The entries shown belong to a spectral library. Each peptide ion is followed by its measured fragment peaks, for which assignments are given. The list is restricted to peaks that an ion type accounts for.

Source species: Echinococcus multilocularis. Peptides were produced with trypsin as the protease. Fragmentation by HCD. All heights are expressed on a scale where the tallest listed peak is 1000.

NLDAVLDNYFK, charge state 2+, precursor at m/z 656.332
120.081;385 [imm F]
129.102;266 [y1-H2O]
130.087;149 [y1-NH3]
136.076;271 [imm Y]
147.113;242 [y1]
200.139;1000 [a2]
211.108;161 [b2-NH3]
228.135;455 [b2]
286.140;112 [int. DAV]
294.180;132 [y2]
326.134;67 [b3-NH3]
343.161;234 [b3]
393.142;57 [int. DNY]
457.245;82 [y3]
571.288;139 [y4]
686.314;122 [y5]
799.399;202 [y6]
898.462;122 [y7]
969.511;85 [y8]
1084.531;137 [y9]
Posterior probability: 99%

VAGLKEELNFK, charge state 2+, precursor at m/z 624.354
102.055;69 [imm E]
120.081;546 [imm F]
129.066;68 [int. AG]
129.102;1000 [y1-H2O]
130.086;277 [y1-NH3]
143.118;580 [a2]
147.113;425 [y1]
171.113;403 [b2]
200.139;58 [a3]
228.135;642 [b3]
242.185;60 [int. LK]
276.169;59 [y2-H2O]
294.182;302 [y2]
408.224;118 [y3]
454.247;164 [y7^2]
510.788;75 [y8^2]
521.307;146 [y4]
539.301;224 [y9^2]
574.819;556 [y10^2]
632.339;102 [y5-H2O]
650.348;125 [y5]
727.394;89 [b7]
761.380;111 [y6-H2O]
779.395;490 [y6]
890.461;83 [y7-NH3]
907.489;406 [y7]
954.527;103 [b9]
1077.587;221 [y9]
Posterior probability: 99%

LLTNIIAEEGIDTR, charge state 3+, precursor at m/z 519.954
143.118;133 [int. GI-CO]
157.134;34 [int. IA-CO]
158.092;47 [y1-NH3]
171.113;58 [int. GI]
173.093;106 [int. AE-CO]
175.119;197 [y1]
185.129;36 [int. IA]
197.128;50 [int. LT-H2O]
199.180;233 [a2]
200.141;48 [int. NI-CO]
201.087;109 [int. AE]
215.139;36 [int. LT]
216.098;215 [int. TN]
227.175;140 [b2]
228.135;40 [int. NI]
259.140;53 [y2-NH3]
276.167;1000 [y2]
311.171;42 [int. LTN-H2O]
329.182;213 [int. LTN]
391.193;193 [y3]
414.273;67 [a4]
424.255;78 [b4-H2O]
442.264;156 [b4]
504.279;67 [y4]
527.355;66 [a5]
537.342;42 [b5-H2O]
538.324;60 [b5-NH3]
555.353;167 [b5]
561.299;393 [y5]
672.326;55 [y6-H2O]
690.342;201 [y6]
801.372;44 [y7-H2O]
890.423;242 [y8]
1003.499;41 [y9]
Posterior probability: 99%